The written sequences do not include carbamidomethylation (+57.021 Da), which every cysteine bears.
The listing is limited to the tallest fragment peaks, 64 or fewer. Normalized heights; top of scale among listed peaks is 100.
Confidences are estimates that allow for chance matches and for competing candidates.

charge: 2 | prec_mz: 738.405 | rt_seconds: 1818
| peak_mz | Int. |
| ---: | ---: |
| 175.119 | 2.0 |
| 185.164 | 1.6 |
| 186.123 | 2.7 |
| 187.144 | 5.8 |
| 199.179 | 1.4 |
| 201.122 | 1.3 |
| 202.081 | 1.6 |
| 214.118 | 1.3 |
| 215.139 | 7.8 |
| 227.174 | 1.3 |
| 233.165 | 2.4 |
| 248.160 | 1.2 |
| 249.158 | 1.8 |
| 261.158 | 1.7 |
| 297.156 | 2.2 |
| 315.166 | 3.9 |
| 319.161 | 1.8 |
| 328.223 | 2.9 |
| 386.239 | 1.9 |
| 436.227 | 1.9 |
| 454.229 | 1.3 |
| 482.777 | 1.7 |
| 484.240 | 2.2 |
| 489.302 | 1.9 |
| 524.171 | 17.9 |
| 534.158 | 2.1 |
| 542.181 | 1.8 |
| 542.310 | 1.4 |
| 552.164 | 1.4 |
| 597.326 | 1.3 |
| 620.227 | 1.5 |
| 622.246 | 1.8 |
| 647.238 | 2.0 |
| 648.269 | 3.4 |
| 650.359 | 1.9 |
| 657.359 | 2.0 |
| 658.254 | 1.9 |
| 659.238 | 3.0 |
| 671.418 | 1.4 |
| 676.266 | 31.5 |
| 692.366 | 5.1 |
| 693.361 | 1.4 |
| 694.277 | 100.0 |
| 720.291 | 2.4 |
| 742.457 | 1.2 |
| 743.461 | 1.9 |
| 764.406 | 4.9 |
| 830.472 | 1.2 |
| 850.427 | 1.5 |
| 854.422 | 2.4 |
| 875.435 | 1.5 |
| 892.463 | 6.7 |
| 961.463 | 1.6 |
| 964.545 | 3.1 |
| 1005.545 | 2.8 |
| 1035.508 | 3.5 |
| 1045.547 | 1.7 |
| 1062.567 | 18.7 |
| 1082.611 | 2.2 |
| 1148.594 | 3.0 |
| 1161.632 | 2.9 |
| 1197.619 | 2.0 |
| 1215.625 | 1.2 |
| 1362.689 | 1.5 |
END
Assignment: ISNVGLQNTLNFR (99%)
Mods: none; Formula: C64H106N20O20; Calculated mass: 1474.7892 Da; Cleavages seen: 10 of 12; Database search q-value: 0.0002; Measured neutral mass: 1474.795 Da
Annotation:
y1	175.119
y3	436.227
y5	650.359
y6	764.406
y7	892.463
y8	1005.545
y9	1062.567
y10	1161.632
y12	1362.689
b2	201.122
b3	315.166
y7-NH3	875.435
y9-NH3	1045.547
b3-H2O	297.156
b5-NH3	454.229

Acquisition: Source organism: Nicotiana benthamiana. Digestion: trypsin. Recorded with HCD fragmentation (instrument: Q Exactive).